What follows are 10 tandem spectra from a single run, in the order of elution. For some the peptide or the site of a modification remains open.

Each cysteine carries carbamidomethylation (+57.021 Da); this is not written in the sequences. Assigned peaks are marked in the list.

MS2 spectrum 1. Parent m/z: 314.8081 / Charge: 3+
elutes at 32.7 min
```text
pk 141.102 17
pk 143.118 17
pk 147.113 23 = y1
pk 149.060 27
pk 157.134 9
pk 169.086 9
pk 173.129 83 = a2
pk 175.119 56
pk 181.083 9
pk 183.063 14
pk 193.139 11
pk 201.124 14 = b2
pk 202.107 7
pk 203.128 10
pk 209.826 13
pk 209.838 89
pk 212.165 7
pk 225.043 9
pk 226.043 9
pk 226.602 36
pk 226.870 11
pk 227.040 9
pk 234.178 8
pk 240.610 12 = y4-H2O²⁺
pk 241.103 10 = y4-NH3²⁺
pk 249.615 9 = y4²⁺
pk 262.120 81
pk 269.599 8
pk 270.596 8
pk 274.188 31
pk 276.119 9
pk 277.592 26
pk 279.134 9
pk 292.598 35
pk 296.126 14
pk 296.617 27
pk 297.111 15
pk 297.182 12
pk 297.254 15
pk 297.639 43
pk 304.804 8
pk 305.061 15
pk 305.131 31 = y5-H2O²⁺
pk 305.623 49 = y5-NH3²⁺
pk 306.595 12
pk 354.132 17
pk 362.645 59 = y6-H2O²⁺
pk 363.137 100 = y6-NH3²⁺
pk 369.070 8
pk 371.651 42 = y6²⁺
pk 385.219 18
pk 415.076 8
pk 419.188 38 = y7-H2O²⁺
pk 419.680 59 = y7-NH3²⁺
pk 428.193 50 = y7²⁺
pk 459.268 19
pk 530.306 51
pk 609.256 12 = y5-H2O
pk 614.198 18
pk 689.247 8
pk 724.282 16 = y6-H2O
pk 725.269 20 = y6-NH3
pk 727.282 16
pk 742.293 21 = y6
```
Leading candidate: SLDEEAIK with a calcium ion in place of two protons (+37.947 Da); the site is not settled
Match confidence: strong
Observed mass: 941.402 Da

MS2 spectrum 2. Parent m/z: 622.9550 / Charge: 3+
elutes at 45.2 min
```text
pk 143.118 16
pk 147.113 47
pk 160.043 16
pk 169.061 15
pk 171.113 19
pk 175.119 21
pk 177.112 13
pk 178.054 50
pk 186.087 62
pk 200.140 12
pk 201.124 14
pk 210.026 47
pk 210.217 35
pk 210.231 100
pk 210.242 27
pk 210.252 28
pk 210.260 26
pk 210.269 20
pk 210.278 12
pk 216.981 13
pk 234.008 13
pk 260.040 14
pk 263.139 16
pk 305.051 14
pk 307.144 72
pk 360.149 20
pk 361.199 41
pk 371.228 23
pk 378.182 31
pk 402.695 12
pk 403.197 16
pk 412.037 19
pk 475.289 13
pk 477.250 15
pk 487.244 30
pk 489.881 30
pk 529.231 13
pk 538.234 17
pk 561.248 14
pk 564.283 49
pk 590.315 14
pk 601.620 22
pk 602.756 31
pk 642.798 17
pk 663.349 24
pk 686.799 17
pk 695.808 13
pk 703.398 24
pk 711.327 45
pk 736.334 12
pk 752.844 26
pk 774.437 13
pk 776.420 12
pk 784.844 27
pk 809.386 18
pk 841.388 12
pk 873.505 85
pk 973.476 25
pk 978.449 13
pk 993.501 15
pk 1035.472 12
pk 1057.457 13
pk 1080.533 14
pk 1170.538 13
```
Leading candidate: no peptide assigned
Observed mass: 1865.843 Da

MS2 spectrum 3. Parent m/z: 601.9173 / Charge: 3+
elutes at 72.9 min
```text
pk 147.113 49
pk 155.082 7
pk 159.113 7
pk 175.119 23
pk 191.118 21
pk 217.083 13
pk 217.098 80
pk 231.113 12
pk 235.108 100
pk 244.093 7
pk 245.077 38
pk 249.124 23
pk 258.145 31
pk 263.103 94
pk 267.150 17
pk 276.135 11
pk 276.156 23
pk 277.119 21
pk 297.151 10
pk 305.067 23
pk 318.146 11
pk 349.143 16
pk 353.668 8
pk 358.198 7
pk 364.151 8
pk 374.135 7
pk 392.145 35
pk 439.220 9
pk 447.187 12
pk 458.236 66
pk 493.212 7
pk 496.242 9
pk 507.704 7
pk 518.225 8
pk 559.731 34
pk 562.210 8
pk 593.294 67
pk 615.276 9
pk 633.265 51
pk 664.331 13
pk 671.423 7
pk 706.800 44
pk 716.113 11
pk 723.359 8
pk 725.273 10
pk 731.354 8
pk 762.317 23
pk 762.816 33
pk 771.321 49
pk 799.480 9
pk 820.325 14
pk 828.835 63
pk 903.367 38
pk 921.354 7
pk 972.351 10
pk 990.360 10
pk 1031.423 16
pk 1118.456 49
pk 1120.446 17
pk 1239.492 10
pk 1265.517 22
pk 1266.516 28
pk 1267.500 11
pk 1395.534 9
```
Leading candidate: none found
Observed mass: 1802.730 Da

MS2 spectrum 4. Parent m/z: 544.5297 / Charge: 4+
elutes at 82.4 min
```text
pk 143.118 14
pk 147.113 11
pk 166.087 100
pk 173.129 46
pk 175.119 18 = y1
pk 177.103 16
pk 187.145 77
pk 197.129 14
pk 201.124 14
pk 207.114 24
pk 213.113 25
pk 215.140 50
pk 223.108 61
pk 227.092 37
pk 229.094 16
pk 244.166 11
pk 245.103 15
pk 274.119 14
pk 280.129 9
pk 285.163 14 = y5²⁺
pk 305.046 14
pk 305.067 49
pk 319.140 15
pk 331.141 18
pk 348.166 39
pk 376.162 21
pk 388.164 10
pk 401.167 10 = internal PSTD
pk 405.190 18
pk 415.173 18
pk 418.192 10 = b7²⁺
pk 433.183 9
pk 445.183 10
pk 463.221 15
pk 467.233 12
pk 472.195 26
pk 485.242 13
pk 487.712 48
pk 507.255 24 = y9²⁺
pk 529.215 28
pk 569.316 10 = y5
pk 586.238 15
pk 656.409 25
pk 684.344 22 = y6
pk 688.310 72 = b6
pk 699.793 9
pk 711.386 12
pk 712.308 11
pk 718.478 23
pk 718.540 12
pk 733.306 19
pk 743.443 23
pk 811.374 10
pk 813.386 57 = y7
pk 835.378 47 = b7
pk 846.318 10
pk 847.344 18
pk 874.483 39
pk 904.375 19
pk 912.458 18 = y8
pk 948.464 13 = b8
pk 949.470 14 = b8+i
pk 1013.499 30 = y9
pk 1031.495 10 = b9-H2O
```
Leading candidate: MRPSTDFLTITVEN[Deamidated]SHGLR
Match confidence: very strong
Backbone bonds with an ion: 9 of 18; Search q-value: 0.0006; Observed mass: 2174.090 Da; Order not shown by the fragments: M1-D6, T9-I10, S15-L18

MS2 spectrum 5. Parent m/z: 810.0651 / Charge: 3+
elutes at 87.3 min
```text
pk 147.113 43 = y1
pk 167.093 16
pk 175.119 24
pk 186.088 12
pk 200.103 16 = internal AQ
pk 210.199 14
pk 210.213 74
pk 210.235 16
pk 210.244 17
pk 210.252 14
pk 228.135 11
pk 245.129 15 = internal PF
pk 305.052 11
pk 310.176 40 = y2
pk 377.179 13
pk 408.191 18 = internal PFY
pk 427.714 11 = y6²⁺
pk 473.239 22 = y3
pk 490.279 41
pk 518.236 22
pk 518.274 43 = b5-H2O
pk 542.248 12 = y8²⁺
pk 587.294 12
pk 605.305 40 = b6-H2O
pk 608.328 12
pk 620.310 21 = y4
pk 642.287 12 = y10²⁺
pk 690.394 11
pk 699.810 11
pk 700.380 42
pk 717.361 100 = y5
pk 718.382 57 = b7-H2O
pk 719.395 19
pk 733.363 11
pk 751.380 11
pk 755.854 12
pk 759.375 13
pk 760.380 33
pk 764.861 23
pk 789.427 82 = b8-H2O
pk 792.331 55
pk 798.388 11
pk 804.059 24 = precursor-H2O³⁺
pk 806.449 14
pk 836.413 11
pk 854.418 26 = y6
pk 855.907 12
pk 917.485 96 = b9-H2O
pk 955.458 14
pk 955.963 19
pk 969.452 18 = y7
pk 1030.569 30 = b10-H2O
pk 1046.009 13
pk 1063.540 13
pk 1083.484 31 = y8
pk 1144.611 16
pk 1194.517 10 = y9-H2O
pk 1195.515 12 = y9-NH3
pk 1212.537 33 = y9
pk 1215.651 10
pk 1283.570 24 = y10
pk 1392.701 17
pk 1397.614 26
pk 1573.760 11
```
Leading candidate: EVLGHSIAQLN[Ammonia-loss]AENDHPFYYK
Match confidence: very weak
Other possibilities: EVLGHSIAQ[Ammonia-loss]LNAENDHPFYYK, very weak
The fragments leave the site open.
Observed mass: 2427.173 Da

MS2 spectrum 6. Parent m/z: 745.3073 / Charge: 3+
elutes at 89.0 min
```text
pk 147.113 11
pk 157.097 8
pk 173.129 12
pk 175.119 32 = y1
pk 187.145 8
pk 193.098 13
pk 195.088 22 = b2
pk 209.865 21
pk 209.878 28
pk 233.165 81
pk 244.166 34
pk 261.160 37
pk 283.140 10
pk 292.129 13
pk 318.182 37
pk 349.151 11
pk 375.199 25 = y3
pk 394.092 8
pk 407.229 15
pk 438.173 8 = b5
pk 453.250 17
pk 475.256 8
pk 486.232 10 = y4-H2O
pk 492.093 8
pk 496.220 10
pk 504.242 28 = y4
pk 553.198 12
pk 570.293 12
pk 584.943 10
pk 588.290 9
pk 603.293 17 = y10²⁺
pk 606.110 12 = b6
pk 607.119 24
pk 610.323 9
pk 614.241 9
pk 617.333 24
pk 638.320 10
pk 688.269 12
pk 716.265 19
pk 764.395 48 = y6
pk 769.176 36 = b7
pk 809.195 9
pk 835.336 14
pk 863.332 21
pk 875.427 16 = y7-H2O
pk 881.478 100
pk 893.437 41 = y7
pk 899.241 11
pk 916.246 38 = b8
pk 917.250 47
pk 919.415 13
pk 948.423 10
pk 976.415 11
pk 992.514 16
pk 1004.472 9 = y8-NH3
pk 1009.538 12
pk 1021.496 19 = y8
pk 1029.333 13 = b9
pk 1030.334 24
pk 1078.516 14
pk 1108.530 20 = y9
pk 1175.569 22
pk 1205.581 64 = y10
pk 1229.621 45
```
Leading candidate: HGAGDDYFIPSQEFLEAER + an iron(III) ion in place of three protons (+52.911 Da) (site open)
Match confidence: strong
Protein: SPARC-like protein 1 (Sparcl1, P70663); Species: Mus musculus; Observed mass: 2232.900 Da

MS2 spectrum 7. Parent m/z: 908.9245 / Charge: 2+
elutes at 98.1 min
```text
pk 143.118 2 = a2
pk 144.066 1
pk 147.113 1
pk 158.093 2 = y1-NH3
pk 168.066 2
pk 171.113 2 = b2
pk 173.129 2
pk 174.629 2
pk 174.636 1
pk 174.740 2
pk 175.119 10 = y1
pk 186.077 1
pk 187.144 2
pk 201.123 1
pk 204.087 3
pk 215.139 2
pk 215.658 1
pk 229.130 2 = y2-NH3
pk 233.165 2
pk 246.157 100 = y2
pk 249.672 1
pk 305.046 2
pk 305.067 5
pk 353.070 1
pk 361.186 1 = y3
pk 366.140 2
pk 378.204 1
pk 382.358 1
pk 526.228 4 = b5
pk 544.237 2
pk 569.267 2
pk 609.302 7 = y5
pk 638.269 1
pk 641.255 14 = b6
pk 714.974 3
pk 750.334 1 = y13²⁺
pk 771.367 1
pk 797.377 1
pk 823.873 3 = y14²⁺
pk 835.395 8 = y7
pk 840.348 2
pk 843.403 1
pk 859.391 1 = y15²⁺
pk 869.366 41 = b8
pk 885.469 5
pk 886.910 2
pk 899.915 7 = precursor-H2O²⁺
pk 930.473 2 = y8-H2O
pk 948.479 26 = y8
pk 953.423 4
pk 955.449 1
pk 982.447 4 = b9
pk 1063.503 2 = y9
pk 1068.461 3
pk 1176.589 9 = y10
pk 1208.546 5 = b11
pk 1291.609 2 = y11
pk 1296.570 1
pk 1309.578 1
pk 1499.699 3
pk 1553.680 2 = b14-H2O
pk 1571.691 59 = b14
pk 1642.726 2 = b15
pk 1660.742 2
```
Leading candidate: VAFGEDIDLPETFDAR, carrying a sodium ion in place of a proton (+21.982 Da) at an undetermined site
Match confidence: strong
Protein: Cathepsin B (Ctsb, P10605); Species: Mus musculus; Observed mass: 1815.834 Da

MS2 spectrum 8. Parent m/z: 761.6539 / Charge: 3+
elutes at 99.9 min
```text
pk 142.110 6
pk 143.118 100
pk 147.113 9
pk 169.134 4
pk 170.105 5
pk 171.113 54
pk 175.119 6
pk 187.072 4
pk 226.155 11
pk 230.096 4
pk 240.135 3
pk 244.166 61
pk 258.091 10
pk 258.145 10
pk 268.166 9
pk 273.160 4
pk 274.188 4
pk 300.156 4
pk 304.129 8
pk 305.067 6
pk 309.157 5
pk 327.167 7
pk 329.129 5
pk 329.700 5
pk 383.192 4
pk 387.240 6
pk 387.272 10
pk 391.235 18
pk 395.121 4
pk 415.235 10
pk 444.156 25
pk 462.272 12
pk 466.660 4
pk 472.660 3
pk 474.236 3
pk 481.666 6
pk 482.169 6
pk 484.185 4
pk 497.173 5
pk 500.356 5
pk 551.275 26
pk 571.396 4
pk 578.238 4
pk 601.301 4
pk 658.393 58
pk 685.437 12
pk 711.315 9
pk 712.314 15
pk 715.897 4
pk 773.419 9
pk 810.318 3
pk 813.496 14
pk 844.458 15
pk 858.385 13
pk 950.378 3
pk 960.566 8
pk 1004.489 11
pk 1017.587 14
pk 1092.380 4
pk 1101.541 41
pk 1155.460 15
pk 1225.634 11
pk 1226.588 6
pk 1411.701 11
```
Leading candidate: no peptide assigned
Observed mass: 2281.940 Da

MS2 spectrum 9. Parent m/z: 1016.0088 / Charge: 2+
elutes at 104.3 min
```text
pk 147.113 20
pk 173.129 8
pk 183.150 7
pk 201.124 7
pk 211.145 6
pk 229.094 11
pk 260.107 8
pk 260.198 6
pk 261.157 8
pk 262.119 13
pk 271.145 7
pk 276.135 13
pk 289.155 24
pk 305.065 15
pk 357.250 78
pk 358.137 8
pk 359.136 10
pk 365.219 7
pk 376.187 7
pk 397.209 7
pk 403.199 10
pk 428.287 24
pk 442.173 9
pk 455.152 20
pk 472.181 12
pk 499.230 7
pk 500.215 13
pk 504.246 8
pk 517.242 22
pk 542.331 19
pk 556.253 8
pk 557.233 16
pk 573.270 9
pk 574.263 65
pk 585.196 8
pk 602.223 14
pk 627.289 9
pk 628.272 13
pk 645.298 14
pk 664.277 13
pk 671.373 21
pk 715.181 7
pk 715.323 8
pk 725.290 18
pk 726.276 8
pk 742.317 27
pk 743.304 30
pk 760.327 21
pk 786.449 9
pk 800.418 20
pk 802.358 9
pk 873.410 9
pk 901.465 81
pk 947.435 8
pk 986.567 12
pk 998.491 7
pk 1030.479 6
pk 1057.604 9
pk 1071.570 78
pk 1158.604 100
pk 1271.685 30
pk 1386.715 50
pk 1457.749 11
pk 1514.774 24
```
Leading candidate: unidentified
Observed mass: 2030.003 Da

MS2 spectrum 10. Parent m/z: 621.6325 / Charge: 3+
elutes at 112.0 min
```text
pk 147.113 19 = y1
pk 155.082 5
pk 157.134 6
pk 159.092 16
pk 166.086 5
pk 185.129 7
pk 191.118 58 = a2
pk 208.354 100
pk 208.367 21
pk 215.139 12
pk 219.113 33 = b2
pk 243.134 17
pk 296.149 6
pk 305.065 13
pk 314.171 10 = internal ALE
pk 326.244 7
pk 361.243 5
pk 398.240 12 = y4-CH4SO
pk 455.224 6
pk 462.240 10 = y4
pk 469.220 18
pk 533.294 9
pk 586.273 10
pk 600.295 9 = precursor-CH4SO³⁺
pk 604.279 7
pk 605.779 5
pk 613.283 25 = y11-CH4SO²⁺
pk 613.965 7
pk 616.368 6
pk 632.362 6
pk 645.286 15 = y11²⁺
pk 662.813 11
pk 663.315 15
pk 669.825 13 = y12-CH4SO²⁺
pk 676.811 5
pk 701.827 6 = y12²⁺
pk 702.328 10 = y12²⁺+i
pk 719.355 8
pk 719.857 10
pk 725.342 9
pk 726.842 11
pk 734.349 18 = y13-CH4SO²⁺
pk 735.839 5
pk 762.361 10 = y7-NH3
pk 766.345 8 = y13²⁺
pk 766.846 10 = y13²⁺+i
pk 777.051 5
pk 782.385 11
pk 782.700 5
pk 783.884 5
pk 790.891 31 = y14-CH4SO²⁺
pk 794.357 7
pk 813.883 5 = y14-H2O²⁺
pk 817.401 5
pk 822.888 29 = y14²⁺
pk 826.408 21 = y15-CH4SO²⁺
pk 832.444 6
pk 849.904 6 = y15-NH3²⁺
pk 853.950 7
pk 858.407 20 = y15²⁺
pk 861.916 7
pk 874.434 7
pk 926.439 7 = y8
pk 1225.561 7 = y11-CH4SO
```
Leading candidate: FALEIPVEFSMVPM[Oxidation]AK, carrying a calcium ion in place of two protons (+37.947 Da) at an undetermined site
Match confidence: strong
Protein: Murinoglobulin-1 (Mug1, P28665); Species: Mus musculus; Observed mass: 1861.876 Da

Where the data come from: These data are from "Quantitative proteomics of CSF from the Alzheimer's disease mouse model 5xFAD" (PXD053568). Material from Mus musculus was analysed. The study tests how amyloid pathology in the 5xFAD Alzheimer's disease mouse model changes the cerebrospinal fluid proteome, using an improved CSF collection method. CSF from 7-month-old 5xFAD mice and wild-type littermates (n = 5 each) was analysed by label-free LC-MS/MS with both data-dependent and data-independent acquisition. 5 µL CSF digested with LysC/trypsin in ammonium bicarbonate with deoxycholate, reduced and alkylated, STAGE-tip C18 desalting; EASY-nLC 1000, 120 min gradient, Q Exactive HF, DDA and DIA; label-free quantification. Experimental condition: material: cerebrospinal fluid. Digestion: trypsin. Instrument: Q Exactive HF, HCD.